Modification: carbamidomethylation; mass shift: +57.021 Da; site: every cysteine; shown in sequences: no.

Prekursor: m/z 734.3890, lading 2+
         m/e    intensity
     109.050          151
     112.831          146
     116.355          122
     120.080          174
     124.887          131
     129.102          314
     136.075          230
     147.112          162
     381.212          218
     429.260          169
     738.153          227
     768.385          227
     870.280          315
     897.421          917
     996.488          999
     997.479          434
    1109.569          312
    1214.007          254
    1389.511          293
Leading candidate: IGSTLVESATQFSK
Probability: 0.90
Modifications: none; Chemical formula: C64H106N16O23; Calculated mass: 1466.7617 Da; Precursor error: +1.2 ppm; Intensity explained: 57%; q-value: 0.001; Observed mass: 1466.763 Da; Order taken from the database: I1-T4, S8-Q11, F12-S13
Matched peaks: 120.080 F immonium, 129.102 y1-H2O, 147.112 y1, 381.212 y3, 768.385 y7, 897.421 y8, 996.488 y9, 1109.569 y10

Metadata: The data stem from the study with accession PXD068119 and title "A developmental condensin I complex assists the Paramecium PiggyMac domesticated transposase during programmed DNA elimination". The biological source of the sample is Paramecium tetraurelia. The protein sample was treated with trypsin for digestion. Instrument of acquisition: timsTOF Pro 2.